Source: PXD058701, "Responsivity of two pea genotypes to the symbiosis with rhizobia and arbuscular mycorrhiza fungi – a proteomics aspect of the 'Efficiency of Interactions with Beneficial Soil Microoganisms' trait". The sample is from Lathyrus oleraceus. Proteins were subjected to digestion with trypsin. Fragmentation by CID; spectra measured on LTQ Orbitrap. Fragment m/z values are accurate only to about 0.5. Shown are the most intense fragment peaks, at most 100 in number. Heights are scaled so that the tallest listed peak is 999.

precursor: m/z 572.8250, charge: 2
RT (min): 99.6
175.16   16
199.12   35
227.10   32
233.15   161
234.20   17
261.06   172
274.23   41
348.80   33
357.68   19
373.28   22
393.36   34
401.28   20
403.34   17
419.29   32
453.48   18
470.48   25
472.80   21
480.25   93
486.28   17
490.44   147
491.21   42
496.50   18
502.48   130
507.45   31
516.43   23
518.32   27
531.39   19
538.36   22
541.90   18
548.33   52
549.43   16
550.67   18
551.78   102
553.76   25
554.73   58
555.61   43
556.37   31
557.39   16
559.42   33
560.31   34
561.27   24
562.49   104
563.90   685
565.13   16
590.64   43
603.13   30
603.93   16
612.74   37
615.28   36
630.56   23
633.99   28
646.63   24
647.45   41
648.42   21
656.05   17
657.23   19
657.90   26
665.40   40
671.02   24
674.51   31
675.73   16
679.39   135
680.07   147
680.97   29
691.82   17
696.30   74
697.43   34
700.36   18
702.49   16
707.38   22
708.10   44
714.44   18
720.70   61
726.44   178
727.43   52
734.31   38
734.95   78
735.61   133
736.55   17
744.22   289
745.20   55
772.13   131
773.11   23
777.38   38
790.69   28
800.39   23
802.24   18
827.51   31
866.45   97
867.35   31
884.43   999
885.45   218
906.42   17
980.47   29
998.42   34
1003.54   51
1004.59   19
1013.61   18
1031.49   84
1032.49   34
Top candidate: IFGTFVSFVK, confident
Modifications: none
Chemical formula: C58H85N11O13
Error: +2.3 ppm
Backbone bonds with an ion: 6 of 9
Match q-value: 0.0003
Observed mass: 1143.635 Da
Order not shown by the fragments: F5-V6, S7-V9
Identified fragments: {"y8": 884.43, "p-H2O++": 563.90, "y8 isotope": 885.45, "y6": 726.44, "b2": 261.06, "a2": 233.15, "y8-H2O": 866.45, "y4": 480.25, "y9": 1031.49, "y6 isotope": 727.43, "b5-H2O": 548.33, "b6": 665.40, "b7-H2O": 734.31, "b9": 998.42, "y9 isotope": 1032.49, "b4": 419.29, "y7": 827.51, "b9-H2O": 980.47, "b5-H2O isotope": 549.43}